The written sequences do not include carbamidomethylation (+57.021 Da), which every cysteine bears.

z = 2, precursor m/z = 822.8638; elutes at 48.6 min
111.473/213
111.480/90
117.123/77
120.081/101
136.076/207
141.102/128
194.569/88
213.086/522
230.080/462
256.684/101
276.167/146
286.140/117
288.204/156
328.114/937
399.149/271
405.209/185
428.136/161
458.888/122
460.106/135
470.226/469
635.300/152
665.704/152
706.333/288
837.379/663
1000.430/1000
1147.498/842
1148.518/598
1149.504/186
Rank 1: APDDVFYMATEETR 0.99
Modifications: none
Mass error: -0.4 ppm
Intensity explained: 64%
Source protein: Metastasis-associated protein MTA1 (MTA1, Q13330)
Organism: Homo sapiens
Precursor neutral mass: 1643.713 Da
Residues whose order the peaks leave open: A1-D4, T10-E11, T13-R14
Fragment ions: y8 = 1000.430, int(PDD) = 328.114, y9 = 1147.498, y7 = 837.379, int(PD) = 213.086, y6 = 706.333, b4 = 399.149, Imm-Y = 136.076, y3 = 405.209, y5 = 635.300, y2 = 276.167, a2 = 141.102, Imm-F = 120.081

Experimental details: Sample: Homo sapiens. Peptides were fragmented with HCD.